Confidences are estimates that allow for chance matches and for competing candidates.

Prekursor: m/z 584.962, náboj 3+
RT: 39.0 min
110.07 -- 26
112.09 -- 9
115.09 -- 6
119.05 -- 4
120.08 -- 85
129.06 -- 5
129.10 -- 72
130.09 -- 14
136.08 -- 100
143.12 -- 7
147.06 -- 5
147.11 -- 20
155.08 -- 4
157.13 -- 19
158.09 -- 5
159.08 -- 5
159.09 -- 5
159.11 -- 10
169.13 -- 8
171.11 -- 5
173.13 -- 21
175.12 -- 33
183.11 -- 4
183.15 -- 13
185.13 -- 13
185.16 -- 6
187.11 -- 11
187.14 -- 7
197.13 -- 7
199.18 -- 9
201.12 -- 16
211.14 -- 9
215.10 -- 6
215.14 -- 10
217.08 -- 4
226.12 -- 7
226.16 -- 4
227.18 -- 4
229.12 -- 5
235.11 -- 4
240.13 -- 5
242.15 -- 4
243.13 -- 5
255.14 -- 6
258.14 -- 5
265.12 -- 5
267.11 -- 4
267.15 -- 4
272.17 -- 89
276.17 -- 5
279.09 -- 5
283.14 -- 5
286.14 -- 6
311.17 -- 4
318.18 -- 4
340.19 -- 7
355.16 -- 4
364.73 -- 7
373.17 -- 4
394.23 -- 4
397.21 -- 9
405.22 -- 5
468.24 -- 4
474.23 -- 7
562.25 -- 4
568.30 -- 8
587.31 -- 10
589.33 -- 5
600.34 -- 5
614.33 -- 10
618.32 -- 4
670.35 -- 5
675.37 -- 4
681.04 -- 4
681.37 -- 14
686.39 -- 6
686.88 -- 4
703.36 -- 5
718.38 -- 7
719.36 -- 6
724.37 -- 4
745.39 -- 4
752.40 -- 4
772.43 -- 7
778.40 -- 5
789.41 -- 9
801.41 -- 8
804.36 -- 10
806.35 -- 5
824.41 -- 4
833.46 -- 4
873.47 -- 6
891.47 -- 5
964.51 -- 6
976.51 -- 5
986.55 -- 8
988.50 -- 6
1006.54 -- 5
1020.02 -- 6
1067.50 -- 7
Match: FKEIAEAYDVLSDPR
Estimated confidence: 99%
Share of listed intensity explained: 38% | Bond coverage: 11 of 14 | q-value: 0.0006 | Protein: DnaJ homolog subfamily B member 1 (DNAJB1, P25685) | Species: Homo sapiens | Measured neutral mass: 1751.864 Da | Residues the ladder does not order: F1-K2, I4-A5, S12-D13
Matched peaks: imm R-NH3 (112.09); imm F (120.08); imm Y (136.08); y1-NH3 (158.09); y1 (175.12); y2-NH3 (255.14); y2 (272.17); b2 (276.17); b3 (405.22); y4 (474.23); y5 (587.31); b5 (589.33); y6 (686.39); b6 (718.38); b7 (789.41); y7 (801.41); b9 (1067.50)

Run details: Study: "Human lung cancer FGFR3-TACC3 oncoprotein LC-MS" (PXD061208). Sample: Homo sapiens. Conditions of this sample: strain: A549; material: cell lysate immunoprecipitate; genotype: FGFR3 overexpression; extract: anti-FLAG immunoprecipitation. Protein cleavage by trypsin. Tandem mass spectra were obtained on Orbitrap Exploris 480 by means of HCD fragmentation.